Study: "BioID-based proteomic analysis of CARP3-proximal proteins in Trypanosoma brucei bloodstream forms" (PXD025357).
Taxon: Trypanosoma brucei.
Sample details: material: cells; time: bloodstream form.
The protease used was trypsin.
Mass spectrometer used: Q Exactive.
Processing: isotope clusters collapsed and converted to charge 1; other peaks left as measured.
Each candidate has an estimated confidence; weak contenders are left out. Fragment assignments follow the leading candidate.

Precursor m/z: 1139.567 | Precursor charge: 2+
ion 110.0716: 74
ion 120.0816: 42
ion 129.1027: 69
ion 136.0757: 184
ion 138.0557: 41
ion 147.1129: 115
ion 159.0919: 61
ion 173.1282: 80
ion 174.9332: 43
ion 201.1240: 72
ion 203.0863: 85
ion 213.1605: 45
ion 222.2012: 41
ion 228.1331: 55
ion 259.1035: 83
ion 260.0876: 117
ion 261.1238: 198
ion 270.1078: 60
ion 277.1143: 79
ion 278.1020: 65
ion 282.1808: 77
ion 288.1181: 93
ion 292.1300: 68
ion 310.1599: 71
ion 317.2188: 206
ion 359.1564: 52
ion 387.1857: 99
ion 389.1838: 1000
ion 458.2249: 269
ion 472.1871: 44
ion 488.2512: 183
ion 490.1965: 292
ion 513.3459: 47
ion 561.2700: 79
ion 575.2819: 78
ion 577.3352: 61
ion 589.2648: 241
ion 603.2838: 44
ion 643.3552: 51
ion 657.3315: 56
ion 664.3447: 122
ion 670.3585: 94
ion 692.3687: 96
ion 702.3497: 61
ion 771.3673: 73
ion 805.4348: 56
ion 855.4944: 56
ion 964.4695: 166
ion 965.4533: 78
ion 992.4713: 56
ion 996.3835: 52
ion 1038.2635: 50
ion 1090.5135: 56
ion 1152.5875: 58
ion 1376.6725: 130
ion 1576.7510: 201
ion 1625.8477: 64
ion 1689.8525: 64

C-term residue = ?
Lysine, symbol K.

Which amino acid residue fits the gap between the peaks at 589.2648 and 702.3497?
With a residue mass of 113.0841, leucine or isoleucine (L/I) matches the gap of 113.0849.

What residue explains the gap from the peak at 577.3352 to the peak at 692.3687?
The gap comes to 115.0335. The residue that fits is aspartate (D), residue mass 115.0269.

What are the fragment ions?
y1+ at 147.1129; y3+ at 317.2188; y5+ at 577.3352; y6+ at 692.3687; y12+ at 1376.6725; b2+ at 203.0863; b5+ at 490.1965; b6+ at 589.2648; b7+ at 702.3497; y1-H2O+ at 129.1027; y8-CH4SO+ at 855.4944; b5-H2O+ at 472.1871; b8-H2O+ at 771.3673; a6+ at 561.2700; internal ATD-H2O at 270.1078; internal ATD at 288.1181; internal ATDA at 359.1564; internal TDAV at 387.1857

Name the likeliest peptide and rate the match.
{"MATDAVLSLDNDLNLDM[Oxidation]IGIK": 0.99}

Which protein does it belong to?
T-complex protein 1 subunit eta (Tb09.211.2570, Q38DP9), residues 176 to 196.

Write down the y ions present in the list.
y1, y3, y5, y6 and y12.

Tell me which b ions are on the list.
b2, b5, b6 and b7.

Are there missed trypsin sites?
Zero.